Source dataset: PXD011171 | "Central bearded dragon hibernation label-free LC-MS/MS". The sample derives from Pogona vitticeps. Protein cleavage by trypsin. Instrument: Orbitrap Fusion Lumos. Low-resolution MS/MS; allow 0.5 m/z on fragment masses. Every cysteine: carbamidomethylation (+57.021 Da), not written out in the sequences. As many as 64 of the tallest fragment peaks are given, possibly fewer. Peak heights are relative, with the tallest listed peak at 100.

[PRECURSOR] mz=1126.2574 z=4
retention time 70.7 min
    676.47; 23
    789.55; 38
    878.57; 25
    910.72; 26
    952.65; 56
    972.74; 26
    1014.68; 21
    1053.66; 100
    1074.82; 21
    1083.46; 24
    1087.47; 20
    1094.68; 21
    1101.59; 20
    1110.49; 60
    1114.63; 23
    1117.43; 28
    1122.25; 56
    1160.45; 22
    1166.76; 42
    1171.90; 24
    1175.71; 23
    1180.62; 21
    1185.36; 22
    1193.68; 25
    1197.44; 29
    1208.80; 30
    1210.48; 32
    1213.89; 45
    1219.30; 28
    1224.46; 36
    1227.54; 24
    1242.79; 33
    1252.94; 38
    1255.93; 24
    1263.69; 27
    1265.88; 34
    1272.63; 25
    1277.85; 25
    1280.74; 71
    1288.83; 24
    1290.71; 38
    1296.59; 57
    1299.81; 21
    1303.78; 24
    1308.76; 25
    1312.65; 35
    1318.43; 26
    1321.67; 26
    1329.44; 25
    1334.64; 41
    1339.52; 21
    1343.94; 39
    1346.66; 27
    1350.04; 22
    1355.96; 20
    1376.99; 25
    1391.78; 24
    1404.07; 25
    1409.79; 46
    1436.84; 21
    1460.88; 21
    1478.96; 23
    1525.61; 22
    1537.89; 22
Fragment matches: 676.47 = y5, 789.55 = y6, 952.65 = y7, 1053.66 = y8, 1166.76 = y9, 1280.74 = y10, 1409.79 = y11, 1537.89 = y12, 1391.78 = y11-H2O, 1110.49 = b9-NH3
Best hit: GYFNEEMQQTLSDPSDDTKGFFDPNTQENLTYLQLMER (0.90)
PTMs: none
Chemical formula: C195H289N49O70S2
Precursor mass error: +0.1 ppm
Cleavages seen: 8 of 37
Protein's organism: Pogona vitticeps
Measured neutral mass: 4501.000 Da